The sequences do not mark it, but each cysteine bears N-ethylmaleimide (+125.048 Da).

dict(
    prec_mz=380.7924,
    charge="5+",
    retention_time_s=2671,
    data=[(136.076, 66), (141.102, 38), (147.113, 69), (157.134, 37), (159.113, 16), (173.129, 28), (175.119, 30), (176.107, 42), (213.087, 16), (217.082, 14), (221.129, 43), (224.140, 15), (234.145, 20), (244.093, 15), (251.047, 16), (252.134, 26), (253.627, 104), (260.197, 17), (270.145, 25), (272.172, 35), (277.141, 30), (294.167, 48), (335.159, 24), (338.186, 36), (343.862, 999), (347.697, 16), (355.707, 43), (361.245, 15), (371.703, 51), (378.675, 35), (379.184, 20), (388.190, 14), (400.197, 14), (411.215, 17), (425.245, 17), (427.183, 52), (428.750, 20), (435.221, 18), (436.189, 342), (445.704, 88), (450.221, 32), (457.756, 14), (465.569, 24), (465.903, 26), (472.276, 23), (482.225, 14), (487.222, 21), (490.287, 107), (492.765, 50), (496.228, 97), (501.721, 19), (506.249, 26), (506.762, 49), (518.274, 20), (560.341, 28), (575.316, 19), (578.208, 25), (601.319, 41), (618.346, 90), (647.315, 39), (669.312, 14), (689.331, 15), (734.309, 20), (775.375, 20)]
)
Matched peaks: y1 +R (175.12); y2 +P (272.17); y7²⁺ (355.71); y9³⁺ +YR (343.86); y11³⁺ +SD (411.22); y12³⁺ +Y (465.57); b2 +HR (294.17); b4 +PD (506.25); b4²⁺ (253.63); b5 +Y (669.31); b5²⁺ (335.16); b6²⁺ +S (378.68); b7²⁺ +D (436.19); y8-NH3²⁺ (425.25); y12-NH3²⁺ (689.33); b2-NH3 (277.14); b7-H2O²⁺ (427.18); int PD (213.09); int PDYSD (578.21); imm Y (136.08); y12³⁺+i (465.90)
Best hit: HRPDYSDYRGPGARPR (99%)
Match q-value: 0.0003; Protein: Serrate RNA effector molecule homolog (Ars2, Q9V9K7); Residues: 63-78; Species: Drosophila melanogaster; Precursor neutral mass: 1898.926 Da

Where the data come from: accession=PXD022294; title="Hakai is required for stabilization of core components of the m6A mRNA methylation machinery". Organism(s): Drosophila melanogaster. The sample: strain: S2R+; material: cells; genotype: control knockdown (lacZ dsRNA). The peptides result from digestion with trypsin. Mass spectrometer Q Exactive Plus, fragmentation HCD.